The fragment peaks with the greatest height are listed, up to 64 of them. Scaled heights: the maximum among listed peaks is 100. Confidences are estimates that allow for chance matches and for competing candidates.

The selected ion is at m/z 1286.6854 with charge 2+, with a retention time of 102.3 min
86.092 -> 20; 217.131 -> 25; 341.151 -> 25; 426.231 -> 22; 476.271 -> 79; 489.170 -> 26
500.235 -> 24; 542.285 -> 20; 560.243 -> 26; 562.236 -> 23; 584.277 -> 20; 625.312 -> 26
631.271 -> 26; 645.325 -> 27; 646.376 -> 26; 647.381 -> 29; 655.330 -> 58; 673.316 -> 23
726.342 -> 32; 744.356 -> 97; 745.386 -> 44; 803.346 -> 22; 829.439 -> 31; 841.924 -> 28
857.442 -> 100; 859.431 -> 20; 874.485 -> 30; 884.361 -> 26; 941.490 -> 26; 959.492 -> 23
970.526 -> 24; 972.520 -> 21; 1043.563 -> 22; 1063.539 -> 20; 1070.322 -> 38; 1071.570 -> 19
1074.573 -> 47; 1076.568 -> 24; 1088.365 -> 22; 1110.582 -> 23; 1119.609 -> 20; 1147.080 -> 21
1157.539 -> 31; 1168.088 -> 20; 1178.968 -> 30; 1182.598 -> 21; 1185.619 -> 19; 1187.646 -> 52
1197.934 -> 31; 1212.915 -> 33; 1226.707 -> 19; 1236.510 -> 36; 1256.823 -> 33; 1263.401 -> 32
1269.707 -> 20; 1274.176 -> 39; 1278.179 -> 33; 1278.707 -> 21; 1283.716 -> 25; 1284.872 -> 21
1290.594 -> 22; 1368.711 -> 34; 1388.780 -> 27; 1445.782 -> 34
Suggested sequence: AMLEDIAILTGGTVIAEEVGLSLEK - very strong, 99%
Bonds covered: 12 of 24
Measured neutral mass: 2571.356 Da
Ions assigned:
ion	m/z
y4	476.271
y6 +GL	646.376
y8 +EV	874.485
y10 +AE	1074.573
y11 +I	1187.646
b5	560.243
b6 +I	673.316
b7 +A	744.356
b8 +I	857.442
b9 +L	970.526
b10 +T	1071.570
b12 +GG	1185.619
y12-NH3	1269.707
b7-H2O	726.342
b11-H2O	1110.582
a6	645.325
prec-NH3^2+	1278.179

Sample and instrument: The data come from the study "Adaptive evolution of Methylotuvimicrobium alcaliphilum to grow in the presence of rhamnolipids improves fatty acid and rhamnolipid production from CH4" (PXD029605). The sample originates from Methylotuvimicrobium alcaliphilum 20Z. The sample: material: cells; medium: Pi medium with methane. Protease used: trypsin. The measurements were made on 6550 iFunnel Q-TOF LC/MS.